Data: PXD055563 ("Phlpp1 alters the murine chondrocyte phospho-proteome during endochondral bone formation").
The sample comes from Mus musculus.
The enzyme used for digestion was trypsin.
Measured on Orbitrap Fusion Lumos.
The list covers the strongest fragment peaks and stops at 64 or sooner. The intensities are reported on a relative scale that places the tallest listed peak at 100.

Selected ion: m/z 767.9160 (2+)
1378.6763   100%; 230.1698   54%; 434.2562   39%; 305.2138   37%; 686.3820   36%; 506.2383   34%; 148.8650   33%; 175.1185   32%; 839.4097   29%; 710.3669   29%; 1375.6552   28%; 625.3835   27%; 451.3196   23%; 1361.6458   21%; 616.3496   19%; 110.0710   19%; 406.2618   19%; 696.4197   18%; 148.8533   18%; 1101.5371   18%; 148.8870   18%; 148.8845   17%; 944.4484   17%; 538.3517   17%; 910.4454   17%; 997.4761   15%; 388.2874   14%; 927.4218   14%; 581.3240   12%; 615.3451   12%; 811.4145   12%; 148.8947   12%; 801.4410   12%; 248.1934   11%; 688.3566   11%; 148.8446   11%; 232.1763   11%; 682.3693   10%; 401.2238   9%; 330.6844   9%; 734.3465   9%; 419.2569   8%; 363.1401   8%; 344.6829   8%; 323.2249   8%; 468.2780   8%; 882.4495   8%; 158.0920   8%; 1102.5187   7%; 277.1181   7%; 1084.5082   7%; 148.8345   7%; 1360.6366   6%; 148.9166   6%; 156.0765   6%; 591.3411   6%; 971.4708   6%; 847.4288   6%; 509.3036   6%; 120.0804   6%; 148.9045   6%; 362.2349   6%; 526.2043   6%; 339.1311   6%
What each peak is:
ion	m/z
imm F	120.0804
whole tag	305.2138
a1	406.2618
b1	434.2562
y1	451.3196
y2	538.3517
b2	581.3240
y3	625.3835
a3	682.3693
y4	696.4197
b3	710.3669
a4	811.4145
b4	839.4097
a5	882.4495
b5	910.4454
b6	997.4761
b7	1084.5082
Matches:
1. (+304.21)-EFEEASSK(+304.21) (99%)
Precursor error: +0.2 ppm | Backbone bonds with an ion: 7 of 7 | From protein: Regulation of nuclear pre-mRNA domain-containing protein 2 (Rprd2, Q6NXI6) | Location: 260-267 | Order not shown by the fragments: none